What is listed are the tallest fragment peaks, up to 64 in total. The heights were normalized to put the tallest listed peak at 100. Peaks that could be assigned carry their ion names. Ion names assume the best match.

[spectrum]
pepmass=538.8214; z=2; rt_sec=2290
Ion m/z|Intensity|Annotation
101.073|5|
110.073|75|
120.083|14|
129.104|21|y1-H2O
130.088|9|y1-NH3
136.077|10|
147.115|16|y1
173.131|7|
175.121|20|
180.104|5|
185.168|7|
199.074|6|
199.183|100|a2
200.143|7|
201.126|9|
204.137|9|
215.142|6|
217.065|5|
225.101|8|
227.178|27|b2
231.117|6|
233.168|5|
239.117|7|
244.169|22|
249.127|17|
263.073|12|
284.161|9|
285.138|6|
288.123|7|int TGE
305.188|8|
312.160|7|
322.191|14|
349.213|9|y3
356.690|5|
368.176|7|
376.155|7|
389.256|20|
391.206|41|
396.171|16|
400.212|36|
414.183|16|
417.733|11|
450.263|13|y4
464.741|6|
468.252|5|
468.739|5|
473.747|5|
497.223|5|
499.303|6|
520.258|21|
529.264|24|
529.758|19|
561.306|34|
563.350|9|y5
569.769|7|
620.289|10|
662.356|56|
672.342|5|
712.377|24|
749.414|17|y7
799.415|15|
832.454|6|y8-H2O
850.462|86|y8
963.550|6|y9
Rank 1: LITGEITTTK
ID confidence: 99%
Molecular formula: C47H85N11O17
Theoretical neutral mass: 1075.6125 Da
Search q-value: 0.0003
From protein: YfhO family protein (KII88_02300, A0AB35FYG7)
Location: 777-786
Stretches of unproven order: G4-E5

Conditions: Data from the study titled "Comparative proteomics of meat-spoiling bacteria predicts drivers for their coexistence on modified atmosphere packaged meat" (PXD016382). Sample conditions: material: bacterial cells; medium: meat simulation medium; time: exponential growth phase. Digestion: trypsin. The instrument was Q Exactive HF-X, and the fragmentation method was HCD.